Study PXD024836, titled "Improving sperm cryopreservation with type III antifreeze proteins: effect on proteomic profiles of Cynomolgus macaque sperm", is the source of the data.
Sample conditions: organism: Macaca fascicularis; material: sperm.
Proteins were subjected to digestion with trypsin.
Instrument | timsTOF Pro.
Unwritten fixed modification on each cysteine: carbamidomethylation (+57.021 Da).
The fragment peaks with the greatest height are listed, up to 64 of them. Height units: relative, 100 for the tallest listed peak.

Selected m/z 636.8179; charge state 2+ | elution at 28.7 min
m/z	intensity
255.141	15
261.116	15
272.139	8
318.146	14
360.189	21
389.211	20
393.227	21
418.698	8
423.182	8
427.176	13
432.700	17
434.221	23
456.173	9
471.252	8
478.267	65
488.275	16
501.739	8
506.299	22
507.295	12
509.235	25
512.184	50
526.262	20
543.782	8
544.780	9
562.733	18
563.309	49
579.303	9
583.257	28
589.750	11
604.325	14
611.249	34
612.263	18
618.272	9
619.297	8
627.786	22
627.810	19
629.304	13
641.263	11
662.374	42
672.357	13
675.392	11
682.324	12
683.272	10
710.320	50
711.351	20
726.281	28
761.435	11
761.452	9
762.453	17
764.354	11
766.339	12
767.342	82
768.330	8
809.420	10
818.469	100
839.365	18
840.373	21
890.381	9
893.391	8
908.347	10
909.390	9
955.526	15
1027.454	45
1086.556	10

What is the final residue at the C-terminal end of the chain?
Lysine, written K.

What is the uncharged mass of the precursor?
The calculation (m/z − 1.00728) × 2 returns 1271.621 Da.

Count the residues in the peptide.
12 residues long.

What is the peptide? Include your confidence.
- DAMHGVVGPYVK (prob. 99%)

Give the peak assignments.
{"360.19": "int PYV", "432.70": "b9^2+", "478.27": "y9^2+", "506.30": "y4", "512.18": "b5", "543.78": "y10^2+", "563.31": "y5", "579.30": "y11^2+", "583.26": "a6", "611.25": "b6", "627.81": "p-H2O^2+", "662.37": "y6", "682.32": "a7", "710.32": "b7", "761.45": "y7", "767.34": "b8", "818.47": "y8", "955.53": "y9", "1027.45": "b10", "1086.56": "y10"}

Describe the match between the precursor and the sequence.
Calculated m/z: 636.8239; error: -9.4 ppm.

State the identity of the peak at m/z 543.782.
Ion: y10^2+. m/z: 543.782. Corresponds to the last 10 residues (MHGVVGPYVK), charge 2+.

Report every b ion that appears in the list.
b5, b6, b7, b8, b9 and b10.

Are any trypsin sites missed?
The peptide contains none.